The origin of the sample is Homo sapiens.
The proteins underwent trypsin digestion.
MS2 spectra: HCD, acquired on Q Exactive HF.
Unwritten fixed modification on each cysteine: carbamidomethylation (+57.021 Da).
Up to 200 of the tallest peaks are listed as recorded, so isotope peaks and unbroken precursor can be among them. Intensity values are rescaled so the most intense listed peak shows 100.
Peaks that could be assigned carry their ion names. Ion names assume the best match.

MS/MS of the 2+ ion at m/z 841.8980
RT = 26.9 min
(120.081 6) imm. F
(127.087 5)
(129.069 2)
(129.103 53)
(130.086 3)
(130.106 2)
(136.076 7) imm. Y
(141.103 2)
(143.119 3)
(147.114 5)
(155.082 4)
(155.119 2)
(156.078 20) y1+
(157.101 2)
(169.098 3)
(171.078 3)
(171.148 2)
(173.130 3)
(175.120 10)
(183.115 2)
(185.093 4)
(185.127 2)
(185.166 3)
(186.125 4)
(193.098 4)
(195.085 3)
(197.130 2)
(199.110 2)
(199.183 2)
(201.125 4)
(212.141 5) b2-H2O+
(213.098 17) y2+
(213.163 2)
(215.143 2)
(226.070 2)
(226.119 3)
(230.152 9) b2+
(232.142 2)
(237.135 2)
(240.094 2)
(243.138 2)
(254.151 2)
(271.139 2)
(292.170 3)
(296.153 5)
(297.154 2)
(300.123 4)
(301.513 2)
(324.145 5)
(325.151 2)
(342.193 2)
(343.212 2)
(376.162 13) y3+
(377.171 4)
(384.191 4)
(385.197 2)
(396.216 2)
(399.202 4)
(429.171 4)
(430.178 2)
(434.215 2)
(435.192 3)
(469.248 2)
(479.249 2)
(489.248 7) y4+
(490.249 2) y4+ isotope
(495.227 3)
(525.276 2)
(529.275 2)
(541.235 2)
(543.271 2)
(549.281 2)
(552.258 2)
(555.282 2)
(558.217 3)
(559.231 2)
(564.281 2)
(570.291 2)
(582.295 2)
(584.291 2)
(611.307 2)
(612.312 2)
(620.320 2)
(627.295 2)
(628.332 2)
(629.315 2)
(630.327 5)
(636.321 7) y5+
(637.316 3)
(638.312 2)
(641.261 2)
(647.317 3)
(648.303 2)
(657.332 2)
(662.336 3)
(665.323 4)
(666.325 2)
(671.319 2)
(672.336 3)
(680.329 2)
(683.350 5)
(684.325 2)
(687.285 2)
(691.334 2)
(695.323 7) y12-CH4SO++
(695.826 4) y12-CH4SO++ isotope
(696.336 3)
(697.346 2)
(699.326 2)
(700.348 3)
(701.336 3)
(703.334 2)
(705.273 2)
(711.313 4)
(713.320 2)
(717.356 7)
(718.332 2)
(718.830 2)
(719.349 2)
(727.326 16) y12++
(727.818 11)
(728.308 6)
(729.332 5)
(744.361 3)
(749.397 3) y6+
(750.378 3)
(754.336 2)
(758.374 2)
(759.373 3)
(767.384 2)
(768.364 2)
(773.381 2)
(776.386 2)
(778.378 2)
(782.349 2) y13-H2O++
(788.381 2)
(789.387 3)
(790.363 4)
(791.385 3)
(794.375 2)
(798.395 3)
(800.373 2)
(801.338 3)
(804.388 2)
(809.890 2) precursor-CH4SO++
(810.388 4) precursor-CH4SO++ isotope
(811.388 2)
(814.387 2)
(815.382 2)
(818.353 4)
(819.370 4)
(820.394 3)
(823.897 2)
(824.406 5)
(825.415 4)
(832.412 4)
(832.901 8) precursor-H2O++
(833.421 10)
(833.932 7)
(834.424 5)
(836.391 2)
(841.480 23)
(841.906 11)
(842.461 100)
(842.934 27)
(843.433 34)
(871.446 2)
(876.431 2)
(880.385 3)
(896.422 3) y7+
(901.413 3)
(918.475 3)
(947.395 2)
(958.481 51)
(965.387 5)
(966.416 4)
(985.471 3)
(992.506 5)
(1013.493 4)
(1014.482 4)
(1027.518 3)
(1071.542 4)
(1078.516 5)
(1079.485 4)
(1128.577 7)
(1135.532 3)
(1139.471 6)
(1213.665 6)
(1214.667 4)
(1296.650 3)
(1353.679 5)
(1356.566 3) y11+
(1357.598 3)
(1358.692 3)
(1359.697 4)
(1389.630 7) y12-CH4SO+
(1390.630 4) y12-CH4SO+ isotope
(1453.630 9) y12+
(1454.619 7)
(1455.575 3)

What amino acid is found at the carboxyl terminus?
Histidine, written H.

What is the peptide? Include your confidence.
TKPSDEEM(ox)LFIYGH
Reliability: 0.95

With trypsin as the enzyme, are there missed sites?
None present.

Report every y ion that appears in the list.
y1, y2, y3, y4, y5, y6, y7, y11 and y12.

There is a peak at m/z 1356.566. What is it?
At m/z 1356.566: y11+, corresponding to the last 11 residues (SDEEMLFIYGH), charge 1+.